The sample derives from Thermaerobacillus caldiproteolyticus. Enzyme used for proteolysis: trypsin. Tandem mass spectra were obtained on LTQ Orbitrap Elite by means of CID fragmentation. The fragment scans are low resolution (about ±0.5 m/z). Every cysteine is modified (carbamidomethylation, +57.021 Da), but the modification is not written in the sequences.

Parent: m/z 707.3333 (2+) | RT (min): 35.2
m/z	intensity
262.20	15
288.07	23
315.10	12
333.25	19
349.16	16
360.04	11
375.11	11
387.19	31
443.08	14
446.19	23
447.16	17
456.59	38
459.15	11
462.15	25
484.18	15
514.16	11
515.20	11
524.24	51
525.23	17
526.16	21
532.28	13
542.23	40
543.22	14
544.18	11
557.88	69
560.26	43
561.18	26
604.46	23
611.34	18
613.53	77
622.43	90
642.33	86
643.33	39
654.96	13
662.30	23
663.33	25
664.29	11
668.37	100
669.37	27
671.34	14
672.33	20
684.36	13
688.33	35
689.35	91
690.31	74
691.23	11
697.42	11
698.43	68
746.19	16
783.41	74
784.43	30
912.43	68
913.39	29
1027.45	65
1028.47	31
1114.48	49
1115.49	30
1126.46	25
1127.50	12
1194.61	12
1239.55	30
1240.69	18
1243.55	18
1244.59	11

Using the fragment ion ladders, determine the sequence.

The precursor ion at m/z 707.3333 carries charge 2+, so its neutral mass is 1412.652 Da.

The y ladder begins at 19.018 (water plus a proton) and is read from the C-terminus:
y2 288.07: +269.05 = tentatively L/I + R, order unknown
y4 524.24: +236.17 = tentatively H + V, order unknown
y5 611.34: +87.10 = S
y6 668.37: +57.03 = G
y7 783.41: +115.04 = D
y8 912.43: +129.02 = E
y9 1027.45: +115.02 = D
y10 1114.48: +87.03 = S
y11 1243.55: +129.07 = E
Remainder from the last y ion to MH+: 170.11 = tentatively A + V, or G + L/I, order unknown

b fragments, read from the N-terminus, starting with one proton (1.007):
b ion 746.19: +745.18 = residues not identified by this step
b ion 1126.46: +380.27 = residues not identified by this step
b ion 1239.55: +113.09 = L/I
Mass difference, last b ion to MH+ minus H2O: 156.10 = R

Partial sequence: <gap 170.11>ESDEDGS<gap 236.17>LR. Mass does not tell L from I, so L stands for either.

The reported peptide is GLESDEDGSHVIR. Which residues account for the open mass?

170.11 Da is GL, whose residues add up to 170.106.
236.17 Da is HV, whose residues add up to 236.127.
Its calculated mass is 1412.653 Da, and the precursor gives 1412.652.

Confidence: almost certain
Identified fragments:
288.07 y(2)
524.24 y(4)
611.34 y(5)
668.37 y(6)
783.41 y(7)
912.43 y(8)
456.59 y(8) 2+
1027.45 y(9)
1114.48 y(10)
557.88 y(10) 2+
1243.55 y(11)
622.43 y(11) 2+
746.19 b(7)
1126.46 b(11)
1239.55 b(12)
484.18 b(5)-H2O
387.19 b(4) or y(3)
514.16 y(9) 2+ or b(10) 2+
698.43 precursor-H2O 2+
525.23 y(4) isotope
669.37 y(6) isotope
784.43 y(7) isotope
913.39 y(8) isotope
1028.47 y(9) isotope
1115.49 y(10) isotope
1127.50 b(11) isotope
1240.69 b(12) isotope
1244.59 y(11) isotope